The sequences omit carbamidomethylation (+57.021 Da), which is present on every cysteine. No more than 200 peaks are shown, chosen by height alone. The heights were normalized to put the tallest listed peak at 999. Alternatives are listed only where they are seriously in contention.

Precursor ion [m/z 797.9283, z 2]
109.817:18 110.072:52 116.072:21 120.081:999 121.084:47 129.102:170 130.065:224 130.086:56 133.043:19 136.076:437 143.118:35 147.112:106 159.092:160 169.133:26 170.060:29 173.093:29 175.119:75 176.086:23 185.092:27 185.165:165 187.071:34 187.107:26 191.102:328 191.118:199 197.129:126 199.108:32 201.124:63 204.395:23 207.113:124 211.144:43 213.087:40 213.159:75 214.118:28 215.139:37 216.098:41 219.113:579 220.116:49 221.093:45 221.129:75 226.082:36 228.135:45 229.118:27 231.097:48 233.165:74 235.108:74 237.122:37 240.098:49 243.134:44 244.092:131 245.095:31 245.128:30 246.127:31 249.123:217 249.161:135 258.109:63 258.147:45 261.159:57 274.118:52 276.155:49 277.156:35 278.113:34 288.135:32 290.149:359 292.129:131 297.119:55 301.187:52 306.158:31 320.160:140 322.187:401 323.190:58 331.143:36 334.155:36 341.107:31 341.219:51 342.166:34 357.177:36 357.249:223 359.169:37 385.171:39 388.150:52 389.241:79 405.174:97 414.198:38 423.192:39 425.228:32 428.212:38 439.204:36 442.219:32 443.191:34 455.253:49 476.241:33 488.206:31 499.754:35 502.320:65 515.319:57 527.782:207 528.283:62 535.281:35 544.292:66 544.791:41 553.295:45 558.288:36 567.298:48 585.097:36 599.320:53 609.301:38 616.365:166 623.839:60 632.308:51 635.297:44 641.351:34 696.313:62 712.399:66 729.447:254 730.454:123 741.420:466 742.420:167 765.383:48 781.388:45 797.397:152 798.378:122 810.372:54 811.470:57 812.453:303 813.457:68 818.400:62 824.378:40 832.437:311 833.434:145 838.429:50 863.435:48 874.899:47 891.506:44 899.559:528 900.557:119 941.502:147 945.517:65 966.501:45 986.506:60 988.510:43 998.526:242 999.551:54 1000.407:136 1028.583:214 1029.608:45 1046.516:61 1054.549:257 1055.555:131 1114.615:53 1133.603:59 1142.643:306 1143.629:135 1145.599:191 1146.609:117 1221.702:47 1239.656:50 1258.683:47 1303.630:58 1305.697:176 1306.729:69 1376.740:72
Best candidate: FAAYNEGIINLLEK
Match probability: 99%
Modified residues: none
Share of listed intensity explained: 33%
Source protein: Phosphatidylinositol-binding clathrin assembly protein (PICALM, Q13492)
Residues: 208-221
Order taken from the database: F1-A2, G7-I8
Annotated peaks: 120.081: immonium F | 121.084: immonium F iso1 | 129.102: y(1)-H2O | 130.086: y(1)-NH3 | 136.076: immonium Y | 147.112: y(1) | 191.118: a(2) | 219.113: b(2) | 220.116: b(2) iso1 | 258.147: y(2)-H2O | 276.155: y(2) | 290.149: b(3) | 341.219: IIN internal | 389.241: y(3) | 414.198: NEGI internal | 502.320: y(4) | 616.365: y(5) | 729.447: y(6) | 730.454: y(6) iso1 | 899.559: y(8) | 900.557: y(8) iso1 | 1028.583: y(9) | 1142.643: y(10) | 1305.697: y(11) | 1376.740: y(12)

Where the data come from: This sample is of Homo sapiens origin. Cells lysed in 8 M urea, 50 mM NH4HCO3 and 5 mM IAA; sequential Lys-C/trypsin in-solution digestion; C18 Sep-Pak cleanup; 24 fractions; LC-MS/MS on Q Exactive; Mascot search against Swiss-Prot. Sample conditions: run type: fraction series; strain: MHCC97H; material: cells; health: hepatocellular carcinoma; method: Q Exactive, data-dependent LC-MS/MS; fraction: fraction 11. Ions fragmented via HCD.